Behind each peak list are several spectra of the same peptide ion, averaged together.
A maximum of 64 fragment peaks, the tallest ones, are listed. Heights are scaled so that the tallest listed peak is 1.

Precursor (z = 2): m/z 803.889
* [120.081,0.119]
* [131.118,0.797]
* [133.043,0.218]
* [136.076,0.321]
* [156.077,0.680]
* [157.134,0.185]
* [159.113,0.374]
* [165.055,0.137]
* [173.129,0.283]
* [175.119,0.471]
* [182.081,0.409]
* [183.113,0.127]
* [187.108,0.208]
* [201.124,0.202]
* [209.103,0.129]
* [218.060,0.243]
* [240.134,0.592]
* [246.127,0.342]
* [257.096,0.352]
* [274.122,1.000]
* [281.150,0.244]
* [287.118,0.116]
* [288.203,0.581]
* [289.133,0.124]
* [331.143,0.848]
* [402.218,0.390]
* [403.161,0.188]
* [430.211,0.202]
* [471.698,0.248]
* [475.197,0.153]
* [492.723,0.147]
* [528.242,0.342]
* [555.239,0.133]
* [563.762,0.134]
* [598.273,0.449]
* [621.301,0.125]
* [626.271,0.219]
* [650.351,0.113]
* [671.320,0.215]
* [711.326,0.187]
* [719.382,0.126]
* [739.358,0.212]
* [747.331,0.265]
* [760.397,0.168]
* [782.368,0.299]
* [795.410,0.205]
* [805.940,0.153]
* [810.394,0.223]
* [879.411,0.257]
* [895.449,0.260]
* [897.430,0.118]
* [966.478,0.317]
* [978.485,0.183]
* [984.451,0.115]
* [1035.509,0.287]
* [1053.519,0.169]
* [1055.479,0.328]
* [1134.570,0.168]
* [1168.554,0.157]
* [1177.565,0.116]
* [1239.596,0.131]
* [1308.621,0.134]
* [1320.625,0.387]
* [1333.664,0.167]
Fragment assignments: 133.043 immonium C(cam) | 136.076 immonium Y | 182.081 y1 | 246.127 a2 | 274.122 b2 | 281.150 y2 | 331.143 b3 | 402.218 a4 | 430.211 b4 | 492.723 b9++ | 528.242 b10++ | 760.397 y7 | 1055.479 b10 | 1168.554 b11 | 1177.565 y11 | 1239.596 b12 | 1308.621 b13-H2O | 1333.664 y13
What it could be:
- IC(cam)GVC(cam)TGVHALASVY 99%
Modified residues: carbamidomethylation on C2 and carbamidomethylation on C5 | Formula: C69H111N19O21S2 | Theoretical neutral mass: 1605.7643 Da | Intensity explained: 33% | Bonds covered: 10 of 14 | Source protein: Hydrogenase-1 large chain (hyaB, P0ACD8) | Residues whose order the peaks leave open: I1-C2, C5-V8

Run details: The sample material stems from Escherichia coli. Precursors were fragmented using HCD.